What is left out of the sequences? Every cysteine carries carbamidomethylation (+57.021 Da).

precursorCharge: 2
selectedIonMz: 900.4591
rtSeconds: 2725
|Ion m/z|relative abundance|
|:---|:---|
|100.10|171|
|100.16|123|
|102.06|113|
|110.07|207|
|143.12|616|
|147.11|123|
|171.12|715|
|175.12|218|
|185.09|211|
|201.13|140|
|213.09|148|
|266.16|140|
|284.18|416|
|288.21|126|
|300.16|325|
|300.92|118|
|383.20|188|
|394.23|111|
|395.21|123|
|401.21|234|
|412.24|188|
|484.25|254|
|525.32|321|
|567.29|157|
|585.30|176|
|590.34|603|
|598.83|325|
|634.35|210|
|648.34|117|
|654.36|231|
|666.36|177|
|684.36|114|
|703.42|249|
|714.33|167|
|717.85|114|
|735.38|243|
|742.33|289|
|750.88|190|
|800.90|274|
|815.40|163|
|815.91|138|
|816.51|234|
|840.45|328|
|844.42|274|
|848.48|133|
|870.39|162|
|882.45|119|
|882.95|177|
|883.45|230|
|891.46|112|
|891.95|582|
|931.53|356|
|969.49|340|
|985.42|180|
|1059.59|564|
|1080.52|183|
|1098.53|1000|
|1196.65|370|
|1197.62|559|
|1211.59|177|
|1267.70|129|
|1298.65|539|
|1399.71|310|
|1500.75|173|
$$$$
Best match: GLETTTVQ(+0.98)EWELQHK
P(correct): 99%
Chemical formula: C79H122N20O28; Calculated mass: 1798.8737 Da; Precursor error: +16.6 ppm; Backbone bonds with an ion: 13 of 14; Species: Carnobacterium maltaromaticum
Assigned peaks: 147.11 y1; 284.18 y2; 412.24 y3; 525.32 y4; 654.36 y5; 840.45 y6; 969.49 y7; 1098.53 y8; 1197.62 y9; 1298.65 y10; 1399.71 y11; 1500.75 y12; 750.88 y12(2+); 815.40 y13(2+); 171.12 b2; 300.16 b3; 401.21 b4; 266.16 y2-18; 394.23 y3-18; 395.21 y3-17; 1080.52 y8-18; 383.20 b4-18; 484.25 b5-18; 585.30 b6-18; 684.36 b7-18; 143.12 a2; 891.46 p-18(2+); 201.13 int(TV); 102.06 immonium E; 110.07 immonium H

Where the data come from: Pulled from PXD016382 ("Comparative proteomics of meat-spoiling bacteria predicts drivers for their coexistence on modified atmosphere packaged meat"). The sample was digested using trypsin. Tandem mass spectra were obtained on Q Exactive HF-X by means of HCD fragmentation.